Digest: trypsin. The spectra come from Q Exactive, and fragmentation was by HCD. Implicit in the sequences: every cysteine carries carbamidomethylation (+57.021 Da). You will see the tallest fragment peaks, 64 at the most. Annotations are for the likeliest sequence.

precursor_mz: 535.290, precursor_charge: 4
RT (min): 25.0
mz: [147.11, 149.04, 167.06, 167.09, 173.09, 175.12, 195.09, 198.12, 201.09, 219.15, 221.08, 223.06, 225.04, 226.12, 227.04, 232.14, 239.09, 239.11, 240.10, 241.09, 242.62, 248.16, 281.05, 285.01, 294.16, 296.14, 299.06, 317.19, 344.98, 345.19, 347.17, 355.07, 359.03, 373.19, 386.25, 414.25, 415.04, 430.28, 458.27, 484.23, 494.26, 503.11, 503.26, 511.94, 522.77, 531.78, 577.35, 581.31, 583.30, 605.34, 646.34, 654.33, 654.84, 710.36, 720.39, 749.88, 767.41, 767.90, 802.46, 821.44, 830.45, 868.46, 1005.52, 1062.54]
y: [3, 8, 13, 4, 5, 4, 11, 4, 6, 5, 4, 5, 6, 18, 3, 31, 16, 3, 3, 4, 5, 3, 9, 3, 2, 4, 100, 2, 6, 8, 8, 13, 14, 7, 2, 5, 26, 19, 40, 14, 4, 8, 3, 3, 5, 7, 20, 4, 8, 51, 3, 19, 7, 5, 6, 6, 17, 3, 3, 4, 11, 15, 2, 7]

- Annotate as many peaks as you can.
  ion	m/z
internal-GH-CO	167.09
y1	175.12
internal-GH	195.09
internal-PQ-CO	198.12
internal-PQ	226.12
y2	232.14
internal-HT	239.11
y4++	242.62
internal-VGH	294.16
internal-GHT	296.14
a3	317.19
b3	345.19
y3	347.17
internal-FPQ	373.19
a4	430.28
b4	458.27
y4	484.23
y9-H2O++	494.26
y9++	503.26
y14+++	511.94
y10-H2O++	522.77
y10++	531.78
a5	577.35
y11++	581.31
y5	583.30
b5	605.34
y6	654.33
y12++	654.84
y13-NH3++	710.36
y7	767.41
a7	802.46
b7	830.45
y8	868.46
y9	1005.52
y10	1062.54

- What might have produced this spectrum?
  - RSTIFPQFVGHTIAVHDGR [0.99]

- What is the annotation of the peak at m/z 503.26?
  At m/z 503.26: y9++, corresponding to the last 9 residues (HTIAVHDGR), charge 2+.